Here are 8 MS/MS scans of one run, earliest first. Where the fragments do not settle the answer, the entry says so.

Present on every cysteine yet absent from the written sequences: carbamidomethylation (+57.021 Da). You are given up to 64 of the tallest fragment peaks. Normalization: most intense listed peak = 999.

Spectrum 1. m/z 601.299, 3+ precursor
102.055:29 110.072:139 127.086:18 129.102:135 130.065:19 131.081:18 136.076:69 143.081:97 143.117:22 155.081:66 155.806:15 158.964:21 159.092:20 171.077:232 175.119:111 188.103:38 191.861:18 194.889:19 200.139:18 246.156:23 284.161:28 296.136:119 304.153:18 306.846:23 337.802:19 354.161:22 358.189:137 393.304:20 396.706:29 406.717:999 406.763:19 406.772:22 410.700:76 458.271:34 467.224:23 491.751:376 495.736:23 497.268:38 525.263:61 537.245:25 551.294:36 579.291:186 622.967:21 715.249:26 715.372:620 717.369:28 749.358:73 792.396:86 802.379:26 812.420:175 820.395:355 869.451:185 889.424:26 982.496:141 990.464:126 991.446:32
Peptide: TGHP[Oxidation]GLP[Oxidation]GAP[Oxidation]GPP[Oxidation]GSP[Oxidation]GLR 70%
Peak annotations: 175.119 [y1 +R], 458.271 [y4 +P[Oxidation]GL], 715.372 [y7 +P[Oxidation]GS], 358.189 [y7++], 812.420 [y8 +P], 406.717 [y8++], 869.451 [y9 +G], 982.496 [y10 +P[Oxidation]], 491.751 [y10++], 296.136 [b3 +TGH], 579.291 [b6 +P[Oxidation]GL], 749.358 [b8 +P[Oxidation]G], 820.395 [b9 +A], 410.700 [b9++], 467.224 [b10++ +P[Oxidation]], 990.464 [b11 +G], 495.736 [b11++], 802.379 [b9-H2O], 131.081 [a2], 551.294 [a6], 792.396 [a9], 127.086 [internal GP-CO], 143.081 [internal P[Oxidation]G-CO], 155.081 [internal GP], 171.077 [internal P[Oxidation]G], 284.161 [internal P[Oxidation]GL], 525.263 [internal P[Oxidation]GLP[Oxidation]GA], 110.072 [immonium H]

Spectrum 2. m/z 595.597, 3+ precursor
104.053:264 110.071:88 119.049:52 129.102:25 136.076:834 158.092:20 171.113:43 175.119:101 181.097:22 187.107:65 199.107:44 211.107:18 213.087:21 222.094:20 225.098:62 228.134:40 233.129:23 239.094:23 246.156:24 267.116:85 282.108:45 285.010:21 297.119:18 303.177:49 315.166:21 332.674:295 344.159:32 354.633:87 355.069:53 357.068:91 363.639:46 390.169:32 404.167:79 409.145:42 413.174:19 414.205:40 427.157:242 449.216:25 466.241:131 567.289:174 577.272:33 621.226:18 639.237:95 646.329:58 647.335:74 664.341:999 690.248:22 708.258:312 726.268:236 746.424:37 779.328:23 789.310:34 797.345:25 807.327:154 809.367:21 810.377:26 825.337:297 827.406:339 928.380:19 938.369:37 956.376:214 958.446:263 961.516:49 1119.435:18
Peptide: HSSDPDSVMYPTYGAR via the M+2 peak 99%
Theoretical neutral mass: 1781.7679 Da; Bond coverage: 12 of 15; Species: Felis catus; Order taken from the database: H1-S2, S3-D4, P5-D6
Peak annotations: 175.119 [y1 +R], 246.156 [y2 +A], 303.177 [y3 +G], 466.241 [y4 +Y], 567.289 [y5 +T], 664.341 [y6 +P], 332.674 [y6++], 827.406 [y7 +Y], 414.205 [y7++], 958.446 [y8 +M], 225.098 [b2 +HS], 427.157 [b4 +SD], 639.237 [b6 +PD], 726.268 [b7 +S], 363.639 [b7++], 825.337 [b8 +V], 413.174 [b8++], 956.376 [b9 +M], 1119.435 [b10 +Y], 158.092 [y1-NH3], 449.216 [y4-NH3], 646.329 [y6-H2O], 810.377 [y7-NH3], 409.145 [b4-H2O], 621.226 [b6-H2O], 708.258 [b7-H2O], 354.633 [b7-H2O++], 807.327 [b8-H2O], 404.167 [b8-H2O++], 938.369 [b9-H2O], 797.345 [a8], 928.380 [a9], 171.113 [internal PT-CO], 181.097 [internal PT-H2O], 187.107 [internal SV], 199.107 [internal PT], 213.087 [internal DP], 104.053 [immonium M], 110.071 [immonium H], 136.076 [immonium Y], 647.335 [y6-H2O 13C]

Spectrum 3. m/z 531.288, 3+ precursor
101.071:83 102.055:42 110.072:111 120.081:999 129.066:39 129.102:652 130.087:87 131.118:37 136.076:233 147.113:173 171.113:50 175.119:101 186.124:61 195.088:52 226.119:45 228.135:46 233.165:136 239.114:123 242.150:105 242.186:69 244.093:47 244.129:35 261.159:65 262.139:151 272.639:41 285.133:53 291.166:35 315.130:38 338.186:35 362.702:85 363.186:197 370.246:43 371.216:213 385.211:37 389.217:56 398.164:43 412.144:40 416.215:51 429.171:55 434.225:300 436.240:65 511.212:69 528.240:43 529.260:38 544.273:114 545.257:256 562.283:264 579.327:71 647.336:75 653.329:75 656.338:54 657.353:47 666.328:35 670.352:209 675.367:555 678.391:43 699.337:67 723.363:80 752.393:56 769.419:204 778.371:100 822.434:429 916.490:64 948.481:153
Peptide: LKQGENVFLQATDK via the M+1 peak 99%
Theoretical neutral mass: 1589.8413 Da; Bond coverage: 10 of 13; Species: Felis catus; Order taken from the database: L1-K2, G4-N6
Peak annotations: 147.113 [y1 +K], 262.139 [y2 +D], 363.186 [y3 +T], 434.225 [y4 +A], 562.283 [y5 +Q], 675.367 [y6 +L], 338.186 [y6++], 822.434 [y7 +F], 242.186 [b2 +LK], 370.246 [b3 +Q], 670.352 [b6 +GEN], 769.419 [b7 +V], 385.211 [b7++], 916.490 [b8 +F], 129.102 [y1-H2O], 130.087 [y1-NH3], 244.129 [y2-H2O], 416.215 [y4-H2O], 544.273 [y5-H2O], 545.257 [y5-NH3], 272.639 [y5-H2O++], 657.353 [y6-H2O], 666.328 [y12-H2O++], 653.329 [b6-NH3], 752.393 [b7-NH3], 233.165 [internal FL-CO], 242.150 [internal LQ], 244.093 [internal EN], 261.159 [internal FL], 315.130 [internal QGE], 389.217 [internal FLQ], 429.171 [internal QGEN], 101.071 [immonium Q], 102.055 [immonium E], 120.081 [immonium F]

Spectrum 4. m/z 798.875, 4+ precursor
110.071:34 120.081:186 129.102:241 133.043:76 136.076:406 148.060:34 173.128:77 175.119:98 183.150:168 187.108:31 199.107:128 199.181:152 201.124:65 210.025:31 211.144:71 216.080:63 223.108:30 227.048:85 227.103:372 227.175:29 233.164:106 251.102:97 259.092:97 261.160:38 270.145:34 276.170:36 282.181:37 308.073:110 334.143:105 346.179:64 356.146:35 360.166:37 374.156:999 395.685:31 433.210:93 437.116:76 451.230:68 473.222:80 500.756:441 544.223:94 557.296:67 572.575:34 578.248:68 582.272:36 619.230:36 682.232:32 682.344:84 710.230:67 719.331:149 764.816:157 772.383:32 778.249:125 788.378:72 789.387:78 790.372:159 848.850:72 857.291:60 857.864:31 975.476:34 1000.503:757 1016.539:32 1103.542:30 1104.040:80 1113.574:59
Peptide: CM[Oxidation]ECIFKPTTEDVSISYLPLAHMFER via the M+2 peak 99%
Theoretical neutral mass: 3189.4643 Da; Bond coverage: 15 of 25; Species: Felis catus; Order taken from the database: C1-M2, C4-I5, P8-D12, V13-S14, S16-Y17, P19-L20, F24-E25
Peak annotations: 175.119 [y1 +R], 451.230 [y3 +FE], 582.272 [y4 +M], 719.331 [y5 +H], 360.166 [y5++], 790.372 [y6 +A], 395.685 [y6++], 1000.503 [y8 +PL], 500.756 [y8++], 1113.574 [y9 +L], 557.296 [y9++], 682.344 [y11++ +SY], 1103.542 [y19++], 308.073 [b2 +CM[Oxidation]], 437.116 [b3 +E], 710.230 [b5 +CI], 857.291 [b6 +F], 764.816 [b12++], 857.864 [b14++ +VS], 848.850 [b14-H2O++], 133.043 [a1], 682.232 [a5], 173.128 [internal SI-CO], 183.150 [internal LP-CO], 187.108 [internal VS], 199.107 [internal PT], 201.124 [internal SI], 211.144 [internal LP], 223.108 [internal SY-CO], 233.164 [internal IF-CO], 251.102 [internal SY], 261.160 [internal IF], 276.170 [internal FK], 282.181 [internal PLA], 544.223 [internal PTTED], 110.071 [immonium H], 120.081 [immonium F], 136.076 [immonium Y], 1104.040 [y19++ 13C]

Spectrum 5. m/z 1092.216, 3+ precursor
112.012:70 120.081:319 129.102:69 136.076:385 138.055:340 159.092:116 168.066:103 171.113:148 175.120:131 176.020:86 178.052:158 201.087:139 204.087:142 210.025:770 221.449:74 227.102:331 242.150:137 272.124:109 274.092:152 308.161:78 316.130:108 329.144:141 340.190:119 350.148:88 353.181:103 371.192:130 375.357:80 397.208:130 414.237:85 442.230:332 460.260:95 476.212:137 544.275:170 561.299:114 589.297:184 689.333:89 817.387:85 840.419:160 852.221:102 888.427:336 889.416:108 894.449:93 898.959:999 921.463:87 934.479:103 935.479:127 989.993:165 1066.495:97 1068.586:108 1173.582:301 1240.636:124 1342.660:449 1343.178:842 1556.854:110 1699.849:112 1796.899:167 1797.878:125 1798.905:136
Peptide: LGAEAFPELYWQAPPSYLGDKVSSYGGTLR via the M+2 peak 90%
Theoretical neutral mass: 3271.6190 Da; Bond coverage: 10 of 29; Species: Felis catus; Order taken from the database: L1-G2, P7-Q12, P15-V22, S23-L29
Peak annotations: 175.120 [y1 +R], 840.419 [y8], 1699.849 [y16], 1796.899 [y17 +P], 898.959 [y17++], 934.479 [y18++ +A], 1342.660 [y24++], 171.113 [b2 +LG], 242.150 [b3 +A], 371.192 [b4 +E], 442.230 [b5 +A], 589.297 [b6 +F], 921.463 [y9-H2O], 989.993 [y19-NH3++], 353.181 [b4-H2O], 414.237 [a5], 561.299 [a6], 272.124 [internal AEA], 329.144 [internal GAEA], 817.387 [internal PELYWQ], 120.081 [immonium F], 136.076 [immonium Y], 159.092 [immonium W]

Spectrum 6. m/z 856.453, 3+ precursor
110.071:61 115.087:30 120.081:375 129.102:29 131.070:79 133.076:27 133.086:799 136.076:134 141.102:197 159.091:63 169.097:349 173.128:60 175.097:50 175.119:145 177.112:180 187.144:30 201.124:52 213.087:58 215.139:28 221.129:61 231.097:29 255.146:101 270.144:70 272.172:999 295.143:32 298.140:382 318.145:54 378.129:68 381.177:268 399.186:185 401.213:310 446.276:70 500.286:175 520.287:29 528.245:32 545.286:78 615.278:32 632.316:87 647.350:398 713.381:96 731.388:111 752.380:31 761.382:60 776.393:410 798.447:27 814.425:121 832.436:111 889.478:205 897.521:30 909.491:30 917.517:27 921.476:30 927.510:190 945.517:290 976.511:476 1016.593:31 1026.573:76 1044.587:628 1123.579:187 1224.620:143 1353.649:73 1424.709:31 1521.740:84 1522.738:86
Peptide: FFLHSVTLVPAETFSLEFVEPR via the M+2 peak 99%
Theoretical neutral mass: 2564.3315 Da; Bond coverage: 18 of 21; Species: Felis catus; Order taken from the database: L3-H4, A11-E12
Peak annotations: 175.119 [y1 +R], 272.172 [y2 +P], 401.213 [y3 +E], 500.286 [y4 +V], 647.350 [y5 +F], 776.393 [y6 +E], 889.478 [y7 +L], 976.511 [y8 +S], 1123.579 [y9 +F], 1224.620 [y10 +T], 1424.709 [y12 +AE], 761.382 [y13++ +P], 295.143 [b2 +FF], 545.286 [b4 +LH], 632.316 [b5 +S], 731.388 [b6 +V], 832.436 [b7 +T], 945.517 [b8 +L], 1044.587 [b9 +V], 255.146 [y2-NH3], 752.380 [y13-H2O++], 713.381 [b6-H2O], 814.425 [b7-H2O], 927.510 [b8-H2O], 1026.573 [b9-H2O], 917.517 [a8], 1016.593 [a9], 141.102 [internal PA-CO], 169.097 [internal PA], 173.128 [internal VT-CO], 187.144 [internal TL-CO], 201.124 [internal VT], 213.087 [internal ET-H2O], 215.139 [internal TL], 231.097 [internal ET], 298.140 [internal PAE], 399.186 [internal PAET], 110.071 [immonium H], 120.081 [immonium F]

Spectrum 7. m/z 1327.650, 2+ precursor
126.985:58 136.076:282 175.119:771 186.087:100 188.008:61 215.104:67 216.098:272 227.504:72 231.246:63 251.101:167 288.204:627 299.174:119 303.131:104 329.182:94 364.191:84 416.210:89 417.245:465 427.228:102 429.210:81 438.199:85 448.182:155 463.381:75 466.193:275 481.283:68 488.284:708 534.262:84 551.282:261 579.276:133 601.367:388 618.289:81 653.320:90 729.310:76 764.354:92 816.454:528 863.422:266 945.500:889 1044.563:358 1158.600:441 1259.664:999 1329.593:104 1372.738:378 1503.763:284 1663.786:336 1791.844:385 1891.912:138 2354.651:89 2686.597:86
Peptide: YSSQLAQMQCLISN[Deamidated]VEAQLAEIR via the M+1 peak 35% or YSSQLAQMQ[Deamidated]CLISNVEAQLAEIR via the M+1 peak 20% or YSSQLAQMQCLISNVEAQ[Deamidated]LAEIR via the M+1 peak 15% or YSSQLAQ[Deamidated]MQCLISNVEAQLAEIR via the M+1 peak 15%
Species: Felis catus
Peak annotations, assuming the first: 175.119 [y1 +R], 288.204 [y2 +I], 417.245 [y3 +E], 488.284 [y4 +A], 601.367 [y5 +L], 1158.600 [y20++], 251.101 [b2 +YS], 466.193 [b4 +SQ], 579.276 [b5 +L], 448.182 [b4-H2O], 438.199 [a4], 551.282 [a5], 303.131 [internal SSQ], 329.182 [internal SQL], 136.076 [immonium Y]

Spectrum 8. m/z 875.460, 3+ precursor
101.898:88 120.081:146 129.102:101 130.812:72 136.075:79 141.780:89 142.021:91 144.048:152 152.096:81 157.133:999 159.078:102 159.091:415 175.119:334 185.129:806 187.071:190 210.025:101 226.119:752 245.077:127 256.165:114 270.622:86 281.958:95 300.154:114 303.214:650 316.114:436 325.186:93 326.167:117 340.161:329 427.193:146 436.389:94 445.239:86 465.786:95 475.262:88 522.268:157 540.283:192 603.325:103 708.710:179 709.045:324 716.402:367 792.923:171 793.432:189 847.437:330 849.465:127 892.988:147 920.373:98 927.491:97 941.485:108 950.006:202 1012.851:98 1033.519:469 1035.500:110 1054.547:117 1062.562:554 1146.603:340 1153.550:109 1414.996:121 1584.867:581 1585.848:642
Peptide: ALADEPQNSLPDIIIWMLQGDKR via the M+1 peak 99%
Theoretical neutral mass: 2622.3476 Da; Bond coverage: 15 of 22; Species: Felis catus; Order taken from the database: A1-L2, D4-E5, P6-Q7, P11-I14, G20-D21
Peak annotations: 175.119 [y1 +R], 303.214 [y2 +K], 475.262 [y4 +GD], 603.325 [y5 +Q], 716.402 [y6 +L], 847.437 [y7 +M], 1033.519 [y8 +W], 1146.603 [y9 +I], 1584.867 [y13], 792.923 [y13++], 849.465 [y14++ +L], 892.988 [y15++ +S], 950.006 [y16++ +N], 1062.562 [y18++ +PQ], 185.129 [b2 +AL], 256.165 [b3 +A], 941.485 [y16-NH3++], 157.133 [a2], 159.078 [internal AD-CO], 187.071 [internal AD], 226.119 [internal PQ], 245.077 [internal DE], 300.154 [internal LAD], 316.114 [internal ADE], 326.167 [internal LPD], 340.161 [internal PQN], 427.193 [internal PQNS], 159.091 [immonium W]

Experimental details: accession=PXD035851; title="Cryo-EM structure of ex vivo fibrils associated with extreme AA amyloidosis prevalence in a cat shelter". Sampled organism(s): Felis catus. AA amyloid fibrils were extracted post-mortem from the kidney of a domestic short hair cat that died of renal failure in a shelter with high AA amyloidosis prevalence. The fibril extract was analysed by cryo-EM for structure and by LC-MS/MS to identify the fibril protein (serum amyloid A). There is a single proteomics run and no comparison groups. Kidney amyloid fibrils extracted by collagenase digestion, Tris-EDTA homogenisation and water extraction; urea/DTT solubilised, alkylated, trypsin digested, C18 cleanup; nanoLC C18 70 min gradient, Q Exactive positive mode, top-10 HCD DDA. Conditions of this sample: strain: domestic short hair; material: kidney; health: AA amyloidosis with renal failure; setting: animal shelter. Enzymatic digestion was performed using trypsin. The instrument in this experiment was Q Exactive; ions were fragmented by HCD.